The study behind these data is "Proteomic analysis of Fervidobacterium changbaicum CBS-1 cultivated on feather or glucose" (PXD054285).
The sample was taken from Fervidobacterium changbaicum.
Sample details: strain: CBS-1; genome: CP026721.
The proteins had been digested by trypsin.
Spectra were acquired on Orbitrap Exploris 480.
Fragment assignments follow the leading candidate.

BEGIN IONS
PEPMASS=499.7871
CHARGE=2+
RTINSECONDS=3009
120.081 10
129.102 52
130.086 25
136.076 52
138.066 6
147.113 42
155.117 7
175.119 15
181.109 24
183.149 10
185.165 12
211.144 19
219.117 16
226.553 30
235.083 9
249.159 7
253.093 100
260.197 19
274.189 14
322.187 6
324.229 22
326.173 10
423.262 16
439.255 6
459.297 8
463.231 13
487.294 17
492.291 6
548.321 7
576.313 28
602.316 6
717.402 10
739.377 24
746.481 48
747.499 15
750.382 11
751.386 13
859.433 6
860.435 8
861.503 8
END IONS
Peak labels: 129.102 is y1-H2O, 130.086 is y1-NH3, 136.076 is imm(Y), 147.113 is y1, 183.149 is PL-CO internal, 211.144 is PL internal, 235.083 is b2-H2O, 253.093 is b2, 260.197 is y2, 324.229 is PLL internal, 326.173 is DPL internal, 423.262 is y3, 439.255 is DPLL internal, 463.231 is b4, 487.294 is PLLY internal, 548.321 is a5, 576.313 is b5, 739.377 is b6, 746.481 is y6, 861.503 is y7
Putative peptide: HDPLLYLK (0.99)
PTMs: none; Formula: C48H75N11O12; From protein: ABC transporter permease (CBS1_02375, A0ABX5QQS1); Taxon: Fervidobacterium changbaicum; Cleavage: one end was not made by the enzyme; Order not shown by the fragments: P3-L4